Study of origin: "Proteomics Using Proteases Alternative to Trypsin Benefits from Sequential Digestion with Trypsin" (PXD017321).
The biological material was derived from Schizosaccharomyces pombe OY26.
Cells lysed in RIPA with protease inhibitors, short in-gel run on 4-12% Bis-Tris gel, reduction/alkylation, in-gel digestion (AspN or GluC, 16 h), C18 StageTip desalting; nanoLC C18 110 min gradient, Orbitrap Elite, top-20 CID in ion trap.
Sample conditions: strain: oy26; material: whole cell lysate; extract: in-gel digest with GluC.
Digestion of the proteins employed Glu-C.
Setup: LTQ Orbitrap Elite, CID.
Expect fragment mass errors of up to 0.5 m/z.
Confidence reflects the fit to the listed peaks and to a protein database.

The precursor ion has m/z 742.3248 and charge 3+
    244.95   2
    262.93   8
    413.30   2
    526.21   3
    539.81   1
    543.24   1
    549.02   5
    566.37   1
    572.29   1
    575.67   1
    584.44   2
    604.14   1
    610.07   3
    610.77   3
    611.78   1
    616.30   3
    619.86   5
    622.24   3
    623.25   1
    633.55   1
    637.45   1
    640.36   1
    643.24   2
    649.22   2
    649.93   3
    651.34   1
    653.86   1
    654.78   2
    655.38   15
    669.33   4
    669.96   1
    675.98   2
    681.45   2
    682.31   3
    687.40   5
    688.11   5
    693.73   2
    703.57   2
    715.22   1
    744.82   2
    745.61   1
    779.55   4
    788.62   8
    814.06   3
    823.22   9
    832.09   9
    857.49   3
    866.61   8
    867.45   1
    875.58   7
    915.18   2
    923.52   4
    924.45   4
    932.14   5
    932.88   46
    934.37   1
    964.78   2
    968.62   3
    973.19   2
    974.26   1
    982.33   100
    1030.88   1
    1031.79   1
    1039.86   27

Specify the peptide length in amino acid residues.
20 residues long.

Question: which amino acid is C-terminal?
The residue is glutamate (E).

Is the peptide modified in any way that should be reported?
The answer is no.

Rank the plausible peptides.
VTRISNSSDHFEDSSSNVDE
Posterior probability: 0.99

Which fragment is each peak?
655.38: b_18^3, 744.82: b_13^2, 788.62: b_14^2, 823.22: b_15-H2O^2 or b_15-NH3^2, 832.09: b_15^2, 875.58: b_16^2, 932.88: b_17^2, 982.33: b_18^2, 1039.86: b_19^2

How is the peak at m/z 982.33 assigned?
The peak at m/z 982.33 is assigned to b_18^2, which represents the first 18 residues (VTRISNSSDHFEDSSSNV), charge 2+.

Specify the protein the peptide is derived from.
Brefeldin A resistance protein (bfr1, P41820), residues 23 to 42.